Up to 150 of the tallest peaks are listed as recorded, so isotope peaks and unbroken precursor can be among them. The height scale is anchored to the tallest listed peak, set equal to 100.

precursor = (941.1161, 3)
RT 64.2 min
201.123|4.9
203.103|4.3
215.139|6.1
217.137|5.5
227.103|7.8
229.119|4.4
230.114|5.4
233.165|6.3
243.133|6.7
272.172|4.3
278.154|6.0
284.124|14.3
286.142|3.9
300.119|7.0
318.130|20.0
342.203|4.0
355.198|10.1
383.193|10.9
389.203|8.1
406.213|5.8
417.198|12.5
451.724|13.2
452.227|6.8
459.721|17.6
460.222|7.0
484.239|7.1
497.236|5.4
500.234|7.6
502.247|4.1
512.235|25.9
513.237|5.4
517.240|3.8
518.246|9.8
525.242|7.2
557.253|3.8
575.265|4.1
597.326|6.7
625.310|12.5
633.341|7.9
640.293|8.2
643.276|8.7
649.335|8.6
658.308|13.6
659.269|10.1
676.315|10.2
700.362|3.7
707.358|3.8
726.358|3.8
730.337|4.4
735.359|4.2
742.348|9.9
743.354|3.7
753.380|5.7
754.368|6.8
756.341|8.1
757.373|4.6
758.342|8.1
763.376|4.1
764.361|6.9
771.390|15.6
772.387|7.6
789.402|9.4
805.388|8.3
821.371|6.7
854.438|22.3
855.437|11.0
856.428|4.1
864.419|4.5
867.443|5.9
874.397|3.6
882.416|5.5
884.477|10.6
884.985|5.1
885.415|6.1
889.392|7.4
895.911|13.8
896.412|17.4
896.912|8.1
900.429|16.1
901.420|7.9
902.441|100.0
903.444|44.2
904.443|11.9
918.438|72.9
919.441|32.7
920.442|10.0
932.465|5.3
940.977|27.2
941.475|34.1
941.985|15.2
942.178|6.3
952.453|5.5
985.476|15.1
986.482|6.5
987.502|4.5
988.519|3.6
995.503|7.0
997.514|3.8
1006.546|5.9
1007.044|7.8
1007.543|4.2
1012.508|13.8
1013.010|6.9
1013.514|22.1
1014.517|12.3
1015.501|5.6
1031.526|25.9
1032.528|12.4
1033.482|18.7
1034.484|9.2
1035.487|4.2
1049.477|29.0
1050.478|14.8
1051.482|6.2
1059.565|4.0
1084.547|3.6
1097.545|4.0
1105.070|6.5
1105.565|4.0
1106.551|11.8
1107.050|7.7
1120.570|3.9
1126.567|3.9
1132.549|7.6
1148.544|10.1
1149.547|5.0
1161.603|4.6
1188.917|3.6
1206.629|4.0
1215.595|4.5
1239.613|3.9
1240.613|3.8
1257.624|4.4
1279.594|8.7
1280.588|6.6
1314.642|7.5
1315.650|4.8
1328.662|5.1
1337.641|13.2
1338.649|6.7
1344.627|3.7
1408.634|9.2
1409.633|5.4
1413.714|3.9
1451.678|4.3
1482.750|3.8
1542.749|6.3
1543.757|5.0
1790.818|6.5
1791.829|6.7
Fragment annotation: 278.154 -> y2 | 406.213 -> y3 | 633.341 -> y5 | 805.388 -> y7 | 902.441 -> y8 | 451.724 -> y8^2 | 1049.477 -> y9 | 525.242 -> y9^2 | 1148.544 -> y10 | 1279.594 -> y11 | 640.293 -> y11^2 | 1408.634 -> y12 | 1790.818 -> y16 | 895.911 -> y16^2 | 952.453 -> y17^2 | 203.103 -> b2 | 318.130 -> b3 | 417.198 -> b4 | 518.246 -> b5 | 575.265 -> b6 | 676.315 -> b7 | 789.402 -> b8 | 918.438 -> b9 | 1031.526 -> b10 | 1257.624 -> b12 | 1314.642 -> b13 | 1413.714 -> b14 | 1542.749 -> b15 | 885.415 -> y8-NH3 | 985.476 -> y9-CH4SO | 1084.547 -> y10-CH4SO | 1215.595 -> y11-CH4SO | 1344.627 -> y12-CH4SO | 920.442 -> y17-CH4SO^2 | 300.119 -> b3-H2O | 500.234 -> b5-H2O | 557.253 -> b6-H2O | 658.308 -> b7-H2O | 771.390 -> b8-H2O | 900.429 -> b9-H2O | 1013.514 -> b10-H2O | 1239.613 -> b12-H2O | 389.203 -> a4 | 201.123 -> internal-VT | 215.139 -> internal-TI | 227.103 -> internal-PE | 229.119 -> internal-VE | 243.133 -> internal-IE | 284.124 -> internal-PEG | 286.142 -> internal-EGV | 383.193 -> internal-PEGV | 497.236 -> internal-PGDNI | 512.235 -> internal-PEGVE | 643.276 -> internal-PEGVEM | 452.227 -> y8^2 isotope | 513.237 -> internal-PEGVE isotope | 772.387 -> b8-H2O isotope | 896.412 -> y16^2 isotope | 896.912 -> y16^2 2nd isotope | 901.420 -> b9-H2O isotope | 903.444 -> y8 isotope | 904.443 -> y8 2nd isotope | 919.441 -> b9 isotope | 986.482 -> y9-CH4SO isotope | 1014.517 -> b10-H2O isotope | 1032.528 -> b10 isotope | 1050.478 -> y9 isotope | 1051.482 -> y9 2nd isotope | 1149.547 -> y10 isotope | 1240.613 -> b12-H2O isotope | 1280.588 -> y11 isotope | 1315.650 -> b13 isotope | 1409.633 -> y12 isotope | 1543.757 -> b15 isotope | 1791.829 -> y16 isotope
Suggested sequence: TTDVTGTIELPEGVEMVM(+15.99)PGDNIQMK
Chance of being right: 65%
Also possible: TTDVTGTIELPEGVEM(+15.99)VMPGDNIQMK - 35%
The doubt is over which residue is modified.

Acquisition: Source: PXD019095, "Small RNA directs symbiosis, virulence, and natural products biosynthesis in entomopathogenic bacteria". Species: Photorhabdus laumondii. The protein sample was treated with trypsin for digestion. Run on Q Exactive.